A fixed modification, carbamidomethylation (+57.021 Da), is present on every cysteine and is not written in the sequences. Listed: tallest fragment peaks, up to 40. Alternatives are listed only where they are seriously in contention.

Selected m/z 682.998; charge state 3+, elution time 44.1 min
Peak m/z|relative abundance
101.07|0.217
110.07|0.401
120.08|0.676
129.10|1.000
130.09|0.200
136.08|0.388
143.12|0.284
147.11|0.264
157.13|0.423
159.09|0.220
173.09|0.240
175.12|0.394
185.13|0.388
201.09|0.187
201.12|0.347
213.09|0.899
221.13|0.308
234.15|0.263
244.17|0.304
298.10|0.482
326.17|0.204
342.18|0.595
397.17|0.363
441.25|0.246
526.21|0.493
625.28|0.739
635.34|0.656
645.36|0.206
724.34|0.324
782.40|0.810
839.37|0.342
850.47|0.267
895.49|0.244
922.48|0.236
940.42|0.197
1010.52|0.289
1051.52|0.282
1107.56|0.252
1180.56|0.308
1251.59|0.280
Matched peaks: 101.07 (imm. Q), 110.07 (imm. H), 120.08 (imm. F), 129.10 (y1-H2O), 130.09 (y1-NH3), 147.11 (y1), 213.09 (internal-PD), 234.15 (y2), 298.10 (b2), 326.17 (internal-PDI), 397.17 (b3), 526.21 (b4), 625.28 (b5), 635.34 (y6), 724.34 (b6), 782.40 (y7), 839.37 (b7), 895.49 (y8), 940.42 (b8), 1010.52 (y9), 1107.56 (y10)
Best candidate: CHVEVVDTPDIFSSQVSK [near certain]
PTMs: only the fixed ones
Elemental formula: C88H139N23O31S
Theoretical neutral mass: 2045.9728 Da
Backbone bonds with an ion: 13 of 17
Species: Homo sapiens
Precursor neutral mass: 2045.972 Da

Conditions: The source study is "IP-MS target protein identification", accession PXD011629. Sample details: material: SDS-PAGE gel band of immunoprecipitate; treatment: immunoprecipitation with monoclonal antibody; extract: antibody pull-down, in-gel digest. The peptides result from digestion with trypsin. The method of fragmentation was HCD.